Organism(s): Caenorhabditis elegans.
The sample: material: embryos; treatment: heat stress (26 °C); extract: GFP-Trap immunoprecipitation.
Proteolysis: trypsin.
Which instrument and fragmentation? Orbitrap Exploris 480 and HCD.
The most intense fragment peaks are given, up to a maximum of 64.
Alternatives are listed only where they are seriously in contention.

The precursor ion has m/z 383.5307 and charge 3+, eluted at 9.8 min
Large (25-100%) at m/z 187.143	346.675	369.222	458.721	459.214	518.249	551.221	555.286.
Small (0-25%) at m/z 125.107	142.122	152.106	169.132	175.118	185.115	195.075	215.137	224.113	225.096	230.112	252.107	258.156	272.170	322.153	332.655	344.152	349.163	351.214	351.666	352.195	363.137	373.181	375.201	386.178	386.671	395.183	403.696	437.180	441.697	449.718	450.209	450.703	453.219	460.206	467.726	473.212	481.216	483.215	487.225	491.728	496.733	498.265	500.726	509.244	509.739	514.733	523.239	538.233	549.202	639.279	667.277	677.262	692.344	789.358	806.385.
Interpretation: LTQNHGEPPR
Certainty: 99%
Elemental formula: C48H77N17O16 | Calculated monoisotopic mass: 1147.5734 Da | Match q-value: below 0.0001 | Protein match: Piwi domain-containing protein (vsra-1, A0ACB0XJX6) | Protein's organism: Caenorhabditis elegans | Observed mass: 1147.570 Da
Labelled peaks:
518.249 y9^2
187.143 a2
369.222 y3
459.214 y8-NH3^2
555.286 y5
346.675 y6^2
458.721 y8-H2O^2
692.344 y6
806.385 y7
509.739 y9-NH3^2
403.696 y7^2
215.137 b2
230.112 TQ internal
175.118 y1
509.244 y9-H2O^2
467.726 y8^2
395.183 y7-NH3^2
272.170 y2
498.265 y4
352.195 y3-NH3
252.107 NH internal
344.152 TQN internal
185.115 y3^2
481.216 TQNH internal
224.113 NH-CO internal
789.358 y7-NH3
351.214 y3-H2O